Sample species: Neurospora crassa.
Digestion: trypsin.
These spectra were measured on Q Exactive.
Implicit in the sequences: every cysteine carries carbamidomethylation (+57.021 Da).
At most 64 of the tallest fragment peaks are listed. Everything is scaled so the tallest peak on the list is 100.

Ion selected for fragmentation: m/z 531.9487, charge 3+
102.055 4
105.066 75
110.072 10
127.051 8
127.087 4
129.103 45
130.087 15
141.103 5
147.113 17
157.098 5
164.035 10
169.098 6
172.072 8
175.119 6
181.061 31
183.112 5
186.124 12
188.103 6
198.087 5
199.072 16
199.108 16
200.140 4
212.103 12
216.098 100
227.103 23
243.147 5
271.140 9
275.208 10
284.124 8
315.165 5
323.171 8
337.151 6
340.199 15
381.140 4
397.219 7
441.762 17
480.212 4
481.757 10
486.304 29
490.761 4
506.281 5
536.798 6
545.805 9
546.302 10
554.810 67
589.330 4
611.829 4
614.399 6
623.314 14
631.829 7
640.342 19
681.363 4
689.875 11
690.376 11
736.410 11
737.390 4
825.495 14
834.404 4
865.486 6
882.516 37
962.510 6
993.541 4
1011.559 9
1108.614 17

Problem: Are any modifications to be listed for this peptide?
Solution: No, none to report.

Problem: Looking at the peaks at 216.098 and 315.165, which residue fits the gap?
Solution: They sit 99.067 apart, and that matches valine (V) (residue mass 99.068).

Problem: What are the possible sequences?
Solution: SQVGNPEGPNKPNKK [99%]

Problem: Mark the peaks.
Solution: {"102.055": "Imm-E", "129.103": "y_1-H2O", "130.087": "y_1-NH3", "147.113": "y_1", "157.098": "int. VG", "172.072": "int. GN", "188.103": "a_2", "198.087": "b_2-H2O", "199.072": "b_2-NH3", "199.108": "int. PE-CO", "212.103": "int. NP", "216.098": "b_2", "227.103": "int. PE", "243.147": "int. NK", "271.140": "int. VGN", "275.208": "y_2", "284.124": "int. PEG", "315.165": "b_3", "340.199": "int. PNK", "397.219": "int. GPNK", "441.762": "y_8 2+", "486.304": "y_4", "506.281": "y_9 2+", "545.805": "y_10-H2O 2+", "546.302": "y_10-NH3 2+", "554.810": "y_10 2+", "611.829": "y_11 2+", "614.399": "y_5", "623.314": "int. PEGPNK", "631.829": "y_12-NH3 2+", "640.342": "y_12 2+", "681.363": "y_13-NH3 2+", "689.875": "y_13 2+", "690.376": "y_13 2+ 13C", "825.495": "y_7", "865.486": "y_8-NH3", "882.516": "y_8", "993.541": "y_9-H2O", "1011.559": "y_9", "1108.614": "y_10"}

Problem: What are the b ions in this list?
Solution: b2 and b3.

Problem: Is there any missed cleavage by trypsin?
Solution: 1 in total, after K14.